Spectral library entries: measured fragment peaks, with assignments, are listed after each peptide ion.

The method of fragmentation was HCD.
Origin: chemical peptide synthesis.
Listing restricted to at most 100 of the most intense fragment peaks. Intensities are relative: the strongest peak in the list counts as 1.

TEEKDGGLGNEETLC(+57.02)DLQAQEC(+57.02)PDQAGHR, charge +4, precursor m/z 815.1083
129.102[0.05]
133.043[0.04] = Imm-C(cam)
175.119[0.06] = y1
187.144[0.05] = TL-CO internal
203.103[0.22] = a2
213.087[0.04] = b2-H2O
215.139[0.04] = TL internal
231.098[0.30] = b2
244.093[0.04] = NE internal
259.092[0.05] = EE internal
276.065[0.04] = C(+57.02)D internal
360.140[0.09] = b3
369.199[0.07] = y3
389.149[0.05] = LC(+57.02)D internal
390.691[0.06] = y7++
401.701[0.04]
440.237[0.05] = y4
470.706[0.06] = y8++
501.231[0.08] = b10++
517.208[0.04] = C(+57.02)DLQ internal
551.754[0.06]
556.746[0.07] = b11-H2O++
565.752[0.26] = b11++
568.295[0.08] = y5
595.587[0.07] = y15+++
599.257[0.05] = y10++
603.262[0.05] = b5
607.765[0.04]
616.279[0.04]
621.266[0.04] = b12-H2O++
621.762[0.09] = b12-NH3++
630.273[0.17] = b12++
633.280[0.06] = y16+++
633.950[0.06]
634.776[0.19] = y11++
658.290[0.03]
658.785[0.04]
660.284[0.03] = b6
662.786[0.04]
663.282[0.07]
666.960[0.04] = y17+++
671.792[0.14] = b13-H2O++
680.797[0.12] = b13++
689.799[0.05] = y12-H2O++
690.295[0.10] = y12-NH3++
698.805[0.13] = y12++
714.333[0.03]
714.836[0.04]
717.304[0.08] = b7
719.823[0.04]
723.344[0.04]
728.334[0.05] = b14-H2O++
728.832[0.07] = b14-NH3++
737.340[0.05] = b14++
755.348[0.18] = y13++
771.365[0.06]
780.375[0.30] = y7
804.348[0.06] = y14-NH3++
806.342[0.05]
806.601[0.16]
806.848[0.12]
810.606[0.10] = precursor-H2O++++
810.856[0.27] = precursor-NH3++++
811.105[0.31] = precursor-NH3++++ M+1
812.380[0.03] = b8-H2O
812.861[0.37] = y14++
830.390[0.18] = b8
845.349[0.03]
866.364[0.05]
866.855[0.04]
874.869[0.05] = b16++
875.369[0.07] = b16++ M+1
884.365[0.10] = y15-NH3++
887.411[0.12] = b9
892.876[1.00] = y15++
900.407[0.09]
940.406[0.19] = y8
949.418[0.46] = y16++
984.435[0.04] = b10-NH3
991.433[0.05] = y17-NH3++
998.434[0.04]
999.942[0.54] = y17++
1004.105[0.06]
1009.778[0.07] = y27+++
1010.112[0.17] = y27+++ M+1
1029.448[0.06]
1055.453[0.06] = y18-H2O++
1064.464[0.29] = y18++
1064.965[0.41] = y18++ M+1
1069.450[0.13] = y9
1112.483[0.04] = b11-H2O
1120.480[0.06] = y19-NH3++
1128.986[0.10] = y19++
1130.496[0.13] = b11
1197.509[0.07] = y10
1215.019[0.05]
1259.533[0.08] = b12
1268.546[0.09] = y11
1343.570[0.05] = b13-NH3
1360.589[0.04] = b13
Chance of being right: 0.99

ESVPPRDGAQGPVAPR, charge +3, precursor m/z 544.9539
112.087[0.03] = Imm-R-NH3
115.086[0.04]
120.080[0.06]
126.055[0.03]
127.086[0.05] = GP-CO internal
129.065[0.03] = GA internal
129.102[0.46]
130.087[0.10]
133.043[0.03]
136.076[0.07]
141.102[0.04] = AP-CO internal
143.081[0.03]
143.118[0.04] = VA-CO internal
147.113[0.11]
147.430[0.03]
153.102[0.03]
155.081[0.07] = GP internal
158.092[0.03] = y1-NH3
159.076[0.04]
167.081[0.03]
169.097[0.04] = AP internal
169.133[0.07] = VP-CO internal
171.076[0.07]
171.112[0.03] = VA internal
173.128[0.04]
175.119[0.15] = y1
181.060[0.11]
185.092[0.03]
186.087[0.04] = QG internal
186.123[0.03]
189.087[0.07] = a2
197.128[0.04] = VP internal
199.071[0.17] = b2-H2O
199.107[0.03]
201.123[0.04]
204.134[0.05]
212.139[0.03]
213.087[0.04]
217.081[0.08] = b2
226.154[0.04]
233.128[0.03]
240.098[0.03]
240.134[0.06]
245.095[0.05]
252.132[0.03]
255.145[0.13] = y2-NH3
270.170[0.10] = y5++
272.171[0.10] = y2
283.656[0.04]
284.125[0.04]
298.140[0.04] = b3-H2O
306.166[0.05]
316.133[0.07]
326.183[0.06] = y3-NH3
343.208[0.14] = y3
347.685[0.03]
351.214[0.03] = PPR internal
359.204[0.05]
361.682[0.04]
387.169[0.04]
434.229[0.04]
442.277[0.13] = y4
466.240[0.05] = PPRD internal
470.208[0.03]
474.255[0.03]
487.299[0.16]
488.227[0.03]
492.252[0.03] = b5-H2O
513.271[0.03]
529.307[0.04]
539.332[0.19] = y5
562.301[0.06] = y11++
566.301[0.03]
586.368[0.04]
594.299[0.05] = PPRDGA internal
596.352[0.26] = y6
602.315[0.19] = y12-NH3++
610.827[0.46] = y12++
625.306[0.04] = PRDGAQ internal
650.346[0.05] = y13-H2O++
650.842[0.22] = y13-NH3++
657.408[0.07]
659.354[1.00] = y13++
682.328[0.03]
708.882[0.09] = y14++
709.396[0.07]
722.359[0.06]
724.402[0.03] = y7
728.446[0.06]
752.410[0.03] = y15++
752.904[0.04]
779.383[0.07]
852.467[0.07] = y9
863.437[0.05]
878.425[0.03]
891.427[0.05] = b9-H2O
949.482[0.03] = y10-H2O
967.505[0.07] = y10
1018.538[0.03]
1046.533[0.03]
Chance of being right: 0.99